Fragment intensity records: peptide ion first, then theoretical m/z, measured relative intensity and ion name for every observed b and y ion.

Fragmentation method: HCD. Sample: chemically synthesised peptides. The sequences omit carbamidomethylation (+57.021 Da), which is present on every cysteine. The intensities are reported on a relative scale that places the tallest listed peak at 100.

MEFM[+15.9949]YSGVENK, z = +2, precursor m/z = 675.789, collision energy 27
mz:147.1128 int:9 <y1>
mz:261.0904 int:100 <b2>
mz:261.1557 int:33 <y2>
mz:390.1983 int:23 <y3>
mz:408.1588 int:34 <b3>
mz:472.2131 int:9 <y8^2+>
mz:489.2667 int:7 <y4>
mz:545.7473 int:76 <y9^2+>
mz:555.1942 int:21 <b4>
mz:610.2686 int:3 <y10^2+>
mz:633.3203 int:65 <y6>
mz:718.2575 int:5 <b5>
mz:796.3835 int:100 <y7>
mz:805.2896 int:3 <b6>
mz:943.4189 int:43 <y8>
mz:961.3794 int:4 <b8>
mz:1090.4874 int:65 <y9>
mz:1219.5299 int:14 <y10>

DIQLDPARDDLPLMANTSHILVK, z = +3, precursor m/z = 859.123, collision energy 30
mz:147.1128 int:37 <y1>
mz:229.1183 int:37 <b2>
mz:357.1768 int:73 <b3>
mz:359.2653 int:13 <y3>
mz:456.2691 int:7 <y8^2+>
mz:472.3493 int:10 <y4>
mz:557.3079 int:27 <y10^2+>
mz:570.2700 int:23 <b10^2+>
mz:609.4083 int:13 <y5>
mz:626.8120 int:10 <b11^2+>
mz:662.3763 int:57 <y12^2+>
mz:675.3384 int:47 <b12^2+>
mz:696.4403 int:23 <y6>
mz:731.8804 int:7 <b13^2+>
mz:797.4880 int:13 <y7>
mz:911.5309 int:50 <y8>
mz:982.5680 int:80 <y9>
mz:996.0408 int:83 <y18^2+>
mz:1024.5059 int:13 <b9>
mz:1052.5100 int:23 <b19^2+>
mz:1110.0963 int:30 <y20^2+>
mz:1113.6085 int:50 <y10>
mz:1139.5327 int:70 <b10>
mz:1165.5941 int:27 <b21^2+>
mz:1174.1256 int:13 <y21^2+>
mz:1226.6925 int:13 <y11>
mz:1252.6168 int:100 <b11>
mz:1323.7454 int:27 <y12>
mz:1462.7537 int:23 <b13>

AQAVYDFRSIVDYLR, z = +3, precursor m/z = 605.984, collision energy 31
mz:136.0737 int:3 <imm Y>
mz:175.1190 int:5 <y1>
mz:200.1030 int:34 <b2>
mz:271.1401 int:16 <b3>
mz:370.2085 int:2 <b4>
mz:451.2664 int:15 <y3>
mz:566.2933 int:2 <y4>
mz:576.2958 int:7 <b10^2+>
mz:584.8273 int:41 <y9^2+>
mz:642.3408 int:6 <y10^2+>
mz:665.3617 int:3 <y5>
mz:723.8724 int:27 <y11^2+>
mz:773.4066 int:27 <y12^2+>
mz:808.9252 int:100 <y13^2+>

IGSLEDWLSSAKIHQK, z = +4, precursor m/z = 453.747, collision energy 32
mz:147.1128 int:14 <y1>
mz:171.1128 int:12 <b2>
mz:242.1537 int:1 <y6^3+>
mz:258.1448 int:28 <b3>
mz:275.1714 int:10 <y2>
mz:300.1750 int:4 <y8^3+>
mz:327.2083 int:5 <y5^2+>
mz:337.8697 int:1 <y9^3+>
mz:362.7269 int:10 <y6^2+>
mz:371.2289 int:4 <b4>
mz:399.8961 int:1 <y10^3+>
mz:406.2429 int:23 <y7^2+>
mz:412.2303 int:18 <y3>
mz:449.7589 int:100 <y8^2+>
mz:500.2715 int:5 <b5>
mz:506.3009 int:46 <y9^2+>
mz:525.3143 int:15 <y4>
mz:599.3406 int:10 <y10^2+>
mz:615.2985 int:14 <b6>
mz:653.4093 int:11 <y5>
mz:656.8541 int:11 <y11^2+>
mz:721.3754 int:15 <y12^2+>
mz:724.4464 int:12 <y6>
mz:769.4041 int:1 <b14^2+>
mz:777.9174 int:3 <y13^2+>
mz:801.3777 int:8 <b7>
mz:811.4785 int:10 <y7>
mz:898.5105 int:20 <y8>
mz:914.4618 int:1 <b8>
mz:1011.5945 int:4 <y9>

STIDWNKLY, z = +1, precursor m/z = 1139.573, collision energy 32
mz:189.0870 int:33 <b2>
mz:302.1711 int:6 <b3>
mz:417.1980 int:100 <b4>
mz:423.2602 int:42 <y3>
mz:537.3031 int:22 <y4>
mz:603.2773 int:35 <b5>
mz:717.3203 int:24 <b6>
mz:723.3824 int:12 <y5>
mz:838.4094 int:7 <y6>
mz:845.4152 int:11 <b7>
mz:958.4993 int:88 <b8>

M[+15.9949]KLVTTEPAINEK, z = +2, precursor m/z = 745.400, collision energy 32
mz:147.1128 int:9 <y1>
mz:276.1376 int:74 <b2>
mz:389.2217 int:82 <b3>
mz:390.1983 int:40 <y3>
mz:458.7440 int:1 <b8^2+>
mz:488.2901 int:31 <b4>
mz:494.2626 int:2 <b9^2+>
mz:503.2824 int:16 <y4>
mz:574.3195 int:4 <y5>
mz:589.3378 int:5 <b5>
mz:671.3723 int:100 <y6>
mz:671.8824 int:6 <y12^2+>
mz:690.3855 int:3 <b6>
mz:800.4149 int:13 <y7>
mz:819.4280 int:10 <b7>
mz:901.4625 int:24 <y8>
mz:987.5179 int:5 <b9>
mz:1002.5102 int:70 <y9>
mz:1100.6021 int:3 <b10>
mz:1101.5786 int:63 <y10>
mz:1214.6627 int:39 <y11>
mz:1342.7577 int:2 <y12>